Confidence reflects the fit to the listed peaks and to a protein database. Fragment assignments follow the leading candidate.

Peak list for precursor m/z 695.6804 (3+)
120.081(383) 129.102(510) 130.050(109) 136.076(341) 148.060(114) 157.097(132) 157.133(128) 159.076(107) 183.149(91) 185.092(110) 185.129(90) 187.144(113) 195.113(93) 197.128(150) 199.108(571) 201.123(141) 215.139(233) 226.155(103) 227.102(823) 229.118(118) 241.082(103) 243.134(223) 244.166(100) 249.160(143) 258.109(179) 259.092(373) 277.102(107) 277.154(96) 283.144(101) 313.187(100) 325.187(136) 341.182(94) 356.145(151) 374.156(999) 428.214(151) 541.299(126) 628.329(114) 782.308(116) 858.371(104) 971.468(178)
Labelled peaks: 148.060 [y1 +E]; 277.102 [y2 +E]; 374.156 [y3 +P]; 185.092 [b2 +SP]; 313.187 [b3 +K]; 157.097 [b3^2]; 428.214 [b4 +D]; 541.299 [b5 +I]; 628.329 [b6 +S]; 971.468 [b9 +DDI]; 130.050 [y1-18]; 259.092 [y2-18]; 356.145 [y3-18]; 258.109 [AGE internal]; 341.182 [PKD internal]
Suggested sequence: SPKDISDDIKAGEIEIPEE - 0.99
Mods: none
Molecular formula: C89H145N21O36
Explained intensity: 37%
Cleavages seen: 9 of 18
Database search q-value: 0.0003
Protein match: 60S ribosomal protein L12 (AA0117_g1226, A0A177DYG5)
Measured neutral mass: 2084.019 Da
Order taken from the database: S1-P2, D7-I9, K10-I16

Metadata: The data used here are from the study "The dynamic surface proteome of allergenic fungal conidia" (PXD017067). The study profiles surface-exposed and secreted proteins of allergenic fungal conidia by trypsin shaving, comparing the Aspergillus fumigatus surface proteome across growth temperatures and germination stages, and extends the comparison to Alternaria alternata, Penicillium rubens and Cladosporium herbarum. The sample was digested using trypsin. Spectra were acquired on Q Exactive.